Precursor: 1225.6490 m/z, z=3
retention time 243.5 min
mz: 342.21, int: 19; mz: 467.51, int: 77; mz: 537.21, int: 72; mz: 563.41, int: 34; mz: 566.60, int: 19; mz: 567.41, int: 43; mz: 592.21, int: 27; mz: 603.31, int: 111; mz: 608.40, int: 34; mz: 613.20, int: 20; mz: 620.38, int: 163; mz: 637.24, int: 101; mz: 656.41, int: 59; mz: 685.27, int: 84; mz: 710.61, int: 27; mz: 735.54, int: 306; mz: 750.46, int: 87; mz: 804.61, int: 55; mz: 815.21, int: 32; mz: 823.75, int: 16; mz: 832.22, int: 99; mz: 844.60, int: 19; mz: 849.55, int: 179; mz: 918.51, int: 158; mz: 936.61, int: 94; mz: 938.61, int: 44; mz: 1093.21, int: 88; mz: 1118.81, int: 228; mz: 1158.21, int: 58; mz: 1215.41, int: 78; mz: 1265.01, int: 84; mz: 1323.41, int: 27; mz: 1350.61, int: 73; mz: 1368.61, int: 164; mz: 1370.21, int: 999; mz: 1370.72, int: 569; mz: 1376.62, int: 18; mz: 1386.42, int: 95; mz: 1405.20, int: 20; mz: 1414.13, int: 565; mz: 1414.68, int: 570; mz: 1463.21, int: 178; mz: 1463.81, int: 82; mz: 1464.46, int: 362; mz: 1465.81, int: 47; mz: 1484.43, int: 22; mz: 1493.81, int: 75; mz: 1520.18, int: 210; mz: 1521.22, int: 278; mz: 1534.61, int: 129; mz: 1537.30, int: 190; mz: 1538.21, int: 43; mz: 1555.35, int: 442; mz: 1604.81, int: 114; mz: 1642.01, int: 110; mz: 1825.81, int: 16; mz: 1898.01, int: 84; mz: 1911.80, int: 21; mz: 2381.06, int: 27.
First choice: NPLAAVALVSPLSEEAFHETTEGLGLLAQLPPHPR, 90%
PTMs: none
Elemental formula: C166H264N44O50
Calculated mass: 3673.9468 Da
Mass error: -5.9 ppm
Matched intensity: 52%
Backbone bonds with an ion: 10 of 34
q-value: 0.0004
Protein: Response regulator receiver protein (dsmv_1346, S7U2X4)
Residues: 71-105
Organism: Desulfococcus multivorans
Order taken from the database: N1-A5, P11-L12, S13-E22, G23-A28, Q29-L30, P31-R35
Peak assignments: 603.31 (y5+), 844.60 (y7+), 1368.61 (y13+), 685.27 (y13++), 1265.01 (y23++), 1370.21 (y25++), 1414.13 (y26++), 1463.21 (y27++), 1520.18 (y28++), 1555.35 (y29++), 1604.81 (y30++), 637.24 (b7+), 750.46 (b8+), 849.55 (b9+), 936.61 (b10+), 1537.30 (b30++), 620.38 (b7-NH3+), 918.51 (b10-H2O+), 1118.81 (a12+)

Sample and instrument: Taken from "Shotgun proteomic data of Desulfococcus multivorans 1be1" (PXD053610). The sample originates from Desulfococcus multivorans DSM 2059. Proteogenomic study of how Desulfobacteraceae sulfate-reducing bacteria achieve nutritional versatility. Desulfococcus multivorans 1be1 was grown on many single substrates (17 conditions), and whole-cell soluble proteomes from three biological replicates per substrate were profiled by shotgun LC-MS/MS to find substrate-specific and constitutive proteins. Conditions of this sample: strain: 1be1 (DSM 2059); material: cells; extract: whole-cell lysate, tryptic digest (soluble proteins, shotgun). Proteolysis was carried out with trypsin. Source instrument: Bruker Daltonics amaZon series. Low-resolution MS/MS; allow 0.5 m/z on fragment masses.